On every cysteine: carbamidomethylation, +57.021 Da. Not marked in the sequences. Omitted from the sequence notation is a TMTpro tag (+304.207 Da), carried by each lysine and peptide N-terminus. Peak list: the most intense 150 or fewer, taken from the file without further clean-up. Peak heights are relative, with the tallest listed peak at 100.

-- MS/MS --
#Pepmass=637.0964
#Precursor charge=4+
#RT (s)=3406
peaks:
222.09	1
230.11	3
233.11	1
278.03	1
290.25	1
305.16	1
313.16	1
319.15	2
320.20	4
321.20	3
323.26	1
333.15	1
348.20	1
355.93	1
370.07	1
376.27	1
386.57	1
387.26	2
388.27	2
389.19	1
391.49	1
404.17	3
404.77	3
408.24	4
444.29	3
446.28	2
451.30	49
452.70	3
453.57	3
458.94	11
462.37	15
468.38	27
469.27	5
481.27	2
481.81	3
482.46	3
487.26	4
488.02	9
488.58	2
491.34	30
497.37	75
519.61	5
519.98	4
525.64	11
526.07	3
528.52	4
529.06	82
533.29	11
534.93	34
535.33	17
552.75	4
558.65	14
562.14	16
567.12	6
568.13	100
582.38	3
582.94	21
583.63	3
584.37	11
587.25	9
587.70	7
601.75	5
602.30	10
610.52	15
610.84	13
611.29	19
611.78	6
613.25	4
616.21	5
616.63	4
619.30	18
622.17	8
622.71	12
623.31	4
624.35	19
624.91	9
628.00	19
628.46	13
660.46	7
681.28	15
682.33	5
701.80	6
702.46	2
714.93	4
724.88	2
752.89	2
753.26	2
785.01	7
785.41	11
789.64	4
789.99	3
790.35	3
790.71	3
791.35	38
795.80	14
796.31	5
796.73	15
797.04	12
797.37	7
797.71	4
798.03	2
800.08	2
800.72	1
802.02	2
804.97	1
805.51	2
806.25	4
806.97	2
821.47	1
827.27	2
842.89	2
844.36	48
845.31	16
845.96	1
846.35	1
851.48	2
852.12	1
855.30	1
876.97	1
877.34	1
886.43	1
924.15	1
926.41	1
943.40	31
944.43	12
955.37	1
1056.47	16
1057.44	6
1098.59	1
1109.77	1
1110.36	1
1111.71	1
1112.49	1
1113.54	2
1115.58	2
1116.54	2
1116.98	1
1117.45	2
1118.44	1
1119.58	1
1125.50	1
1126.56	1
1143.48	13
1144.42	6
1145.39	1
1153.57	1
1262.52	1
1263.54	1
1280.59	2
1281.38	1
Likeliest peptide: AKEQVTHSLVYNYNDR
Confidence: high
Mods: only the fixed ones
Precursor mass error: -0.7 ppm
Explained intensity: 46%
Bonds covered: 10 of 15
Species: Streptomyces formicae
Observed mass: 2544.356 Da
Order not fixed by the main ion series: A1-Q4, T6-H7, N14-D15
Identified fragments: [(404.17, "y3"), (497.37, "b8+++"), (529.06, "y8++"), (533.29, "b4++"), (534.93, "b9+++"), (567.12, "y4"), (568.13, "b10+++"), (582.94, "b5++"), (622.71, "b11+++"), (681.28, "y5"), (682.33, "y5 13C"), (791.35, "b15+++"), (844.36, "y6"), (845.31, "y6 13C"), (851.48, "b10++"), (943.40, "y7"), (944.43, "y7 13C"), (1056.47, "y8"), (1057.44, "y8 13C"), (1143.48, "y9"), (1144.42, "y9 13C")]

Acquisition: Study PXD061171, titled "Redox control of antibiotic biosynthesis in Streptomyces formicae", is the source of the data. Sample organism: Streptomyces formicae. Sample conditions: material: whole-cell biomass; medium: SFM agar; time: 5 days growth. Peptides were produced with trypsin as the protease. Fragmentation: CID; instrument: Orbitrap Eclipse. MS2 resolution: low (0.5 m/z tolerance).